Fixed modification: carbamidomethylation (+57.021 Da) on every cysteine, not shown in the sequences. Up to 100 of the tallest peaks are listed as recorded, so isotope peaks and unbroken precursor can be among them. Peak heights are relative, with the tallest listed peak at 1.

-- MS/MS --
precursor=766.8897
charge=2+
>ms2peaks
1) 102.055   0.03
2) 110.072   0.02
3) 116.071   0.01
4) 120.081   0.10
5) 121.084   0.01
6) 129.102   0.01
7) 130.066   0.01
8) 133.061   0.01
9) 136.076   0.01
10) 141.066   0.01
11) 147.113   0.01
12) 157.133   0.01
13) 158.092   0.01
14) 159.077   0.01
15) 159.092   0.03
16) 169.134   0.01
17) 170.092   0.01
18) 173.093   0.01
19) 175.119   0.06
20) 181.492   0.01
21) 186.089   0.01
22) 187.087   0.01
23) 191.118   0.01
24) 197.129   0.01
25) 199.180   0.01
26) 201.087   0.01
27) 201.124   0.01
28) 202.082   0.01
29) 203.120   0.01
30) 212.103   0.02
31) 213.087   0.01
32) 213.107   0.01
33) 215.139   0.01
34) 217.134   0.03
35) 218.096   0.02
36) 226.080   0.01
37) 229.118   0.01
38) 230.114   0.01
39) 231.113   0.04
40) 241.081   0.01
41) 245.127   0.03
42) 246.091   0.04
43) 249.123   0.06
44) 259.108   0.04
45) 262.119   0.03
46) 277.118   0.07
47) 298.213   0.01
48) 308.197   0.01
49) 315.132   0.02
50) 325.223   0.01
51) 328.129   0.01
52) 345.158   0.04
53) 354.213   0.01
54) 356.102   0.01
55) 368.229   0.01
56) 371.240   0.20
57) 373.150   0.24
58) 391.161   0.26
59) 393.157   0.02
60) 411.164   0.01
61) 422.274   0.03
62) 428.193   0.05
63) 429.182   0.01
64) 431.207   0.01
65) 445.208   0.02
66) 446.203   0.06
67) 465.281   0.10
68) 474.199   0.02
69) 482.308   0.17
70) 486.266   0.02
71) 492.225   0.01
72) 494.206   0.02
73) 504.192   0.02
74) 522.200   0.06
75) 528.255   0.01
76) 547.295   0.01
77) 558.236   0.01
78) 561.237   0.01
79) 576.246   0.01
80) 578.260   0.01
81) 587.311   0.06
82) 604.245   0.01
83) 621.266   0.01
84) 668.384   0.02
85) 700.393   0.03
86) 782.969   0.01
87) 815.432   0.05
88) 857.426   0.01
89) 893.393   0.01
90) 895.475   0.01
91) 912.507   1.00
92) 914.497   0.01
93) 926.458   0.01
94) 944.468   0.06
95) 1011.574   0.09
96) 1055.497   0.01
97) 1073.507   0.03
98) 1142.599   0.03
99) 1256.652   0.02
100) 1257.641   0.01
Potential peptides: {"EFNMVPFWPPIR": 0.99}
Mods: none; Molecular formula: C75H105N17O16S; Mass error: +0.2 ppm; Share of listed intensity explained: 71%; Cleavages seen: 7 of 11; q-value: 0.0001; From protein: 5,6-dihydroxyindole-2-carboxylic acid oxidase (tyrp1b, Q6DGE4); Protein positions: 428-439; Species: Danio rerio; Observed mass: 1531.765 Da
Peaks accounted for: y1 175.119; y4 482.308; y5 668.384; y7 912.507; y8 1011.574; y9 1142.599; y10 1256.652; b2 277.118; b3 391.161; b4 522.200; b5 621.266; y1-NH3 158.092; y3-NH3 368.229; y4-NH3 465.281; y7-NH3 895.475; b2-H2O 259.108; b3-H2O 373.150; b4-H2O 504.192; b5-NH3 604.245; a1 102.055; a2 249.123; a4 494.206; internal-VP-CO 169.134; internal-VP 197.129; internal-PF-CO 217.134; internal-NM-CO 218.096; internal-PF 245.127; internal-NM 246.091; internal-FN 262.119; internal-PPI 308.197; internal-NMV 345.158; internal-FNM 393.157; internal-PFW 431.207; internal-FNMV 492.225; internal-PFWP 528.255; imm. F 120.081; imm. W 159.092; imm. F isotope 121.084

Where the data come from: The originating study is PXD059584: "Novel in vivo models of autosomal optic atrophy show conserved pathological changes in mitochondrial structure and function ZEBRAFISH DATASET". The sample is from Danio rerio. The sample: material: larval heads. Proteins were cut into peptides with trypsin. Measured on Q Exactive. These are deconvoluted peaks, so an ion of higher charge, the precursor included, can appear at its 1+ m/z.